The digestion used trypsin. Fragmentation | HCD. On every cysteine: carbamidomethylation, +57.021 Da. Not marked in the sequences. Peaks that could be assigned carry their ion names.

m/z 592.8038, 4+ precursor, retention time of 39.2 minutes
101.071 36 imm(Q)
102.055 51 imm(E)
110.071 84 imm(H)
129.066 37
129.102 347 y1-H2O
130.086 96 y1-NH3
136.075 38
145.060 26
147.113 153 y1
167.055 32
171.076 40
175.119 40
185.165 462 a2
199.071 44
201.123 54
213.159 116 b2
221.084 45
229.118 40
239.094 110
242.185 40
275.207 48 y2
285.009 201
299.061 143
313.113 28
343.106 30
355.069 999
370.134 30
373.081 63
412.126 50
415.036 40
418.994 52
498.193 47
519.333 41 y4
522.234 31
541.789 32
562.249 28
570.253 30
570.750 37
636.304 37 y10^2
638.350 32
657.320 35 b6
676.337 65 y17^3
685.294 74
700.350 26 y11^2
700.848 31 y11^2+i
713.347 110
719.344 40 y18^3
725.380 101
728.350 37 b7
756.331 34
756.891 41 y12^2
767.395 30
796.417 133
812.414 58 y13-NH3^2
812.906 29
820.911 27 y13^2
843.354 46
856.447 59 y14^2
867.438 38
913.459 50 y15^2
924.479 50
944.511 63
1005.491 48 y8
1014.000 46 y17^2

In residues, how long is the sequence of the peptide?
Length: 20 residues.

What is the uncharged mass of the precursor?
2367.186 Da, which is the difference m/z − 1.00728 multiplied by 4.

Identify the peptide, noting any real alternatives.
- LVESNNAQIKHENEQDMLKK	99%